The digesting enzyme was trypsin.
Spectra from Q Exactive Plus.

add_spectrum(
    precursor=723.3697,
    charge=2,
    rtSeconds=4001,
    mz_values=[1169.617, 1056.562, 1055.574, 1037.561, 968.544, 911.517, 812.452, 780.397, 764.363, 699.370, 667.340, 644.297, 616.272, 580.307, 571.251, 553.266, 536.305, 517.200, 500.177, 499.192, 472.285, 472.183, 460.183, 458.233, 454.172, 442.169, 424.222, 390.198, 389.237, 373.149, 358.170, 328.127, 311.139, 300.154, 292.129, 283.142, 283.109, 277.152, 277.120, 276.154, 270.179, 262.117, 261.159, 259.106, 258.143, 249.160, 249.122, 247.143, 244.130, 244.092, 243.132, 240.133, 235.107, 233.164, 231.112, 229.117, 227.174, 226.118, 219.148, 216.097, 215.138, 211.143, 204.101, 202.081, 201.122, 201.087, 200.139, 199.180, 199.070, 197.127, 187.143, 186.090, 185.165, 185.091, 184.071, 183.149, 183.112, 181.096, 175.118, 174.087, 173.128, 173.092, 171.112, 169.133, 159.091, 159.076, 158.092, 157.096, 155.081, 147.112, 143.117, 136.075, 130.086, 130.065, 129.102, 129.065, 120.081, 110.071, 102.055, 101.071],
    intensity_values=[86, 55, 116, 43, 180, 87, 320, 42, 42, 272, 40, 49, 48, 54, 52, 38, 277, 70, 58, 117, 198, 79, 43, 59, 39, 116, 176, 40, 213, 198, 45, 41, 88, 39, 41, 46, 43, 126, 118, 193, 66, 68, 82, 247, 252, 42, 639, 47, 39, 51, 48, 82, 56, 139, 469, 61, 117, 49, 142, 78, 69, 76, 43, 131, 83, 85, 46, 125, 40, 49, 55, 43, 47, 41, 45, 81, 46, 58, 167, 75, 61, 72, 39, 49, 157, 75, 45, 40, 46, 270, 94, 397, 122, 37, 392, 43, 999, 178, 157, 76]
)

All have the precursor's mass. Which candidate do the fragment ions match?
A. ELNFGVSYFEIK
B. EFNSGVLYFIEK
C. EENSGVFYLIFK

Candidate B.

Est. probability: 99%
Assigned peaks: 102.055 [a1], 120.081 [immonium F], 129.102 [y1-H2O], 130.086 [y1-NH3], 136.075 [immonium Y], 147.112 [y1], 157.096 [int(GV)], 174.087 [int(NS-CO)], 184.071 [int(NS-H2O)], 202.081 [int(NS)], 215.138 [int(IE-CO)], 226.118 [int(SGV-H2O)], 233.164 [int(FI-CO)], 243.132 [int(IE)], 244.130 [int(SGV)], 249.122 [a2], 249.160 [int(LY-CO)], 258.143 [y2-H2O], 259.106 [b2-H2O], 261.159 [int(FI)], 262.117 [int(FN)], 270.179 [int(GVL)], 276.154 [y2], 277.120 [b2], 277.152 [int(LY)], 283.142 [int(YF-CO)], 311.139 [int(YF)], 358.170 [int(NSGV)], 373.149 [b3-H2O], 389.237 [y3], 390.198 [int(FIE)], 424.222 [int(LYF)], 460.183 [b4-H2O], 517.200 [b5-H2O], 536.305 [y4], 553.266 [int(YFIE)], 616.272 [b6-H2O], 699.370 [y5], 812.452 [y6], 911.517 [y7], 968.544 [y8], 1037.561 [y9-H2O], 1055.574 [y9], 1169.617 [y10]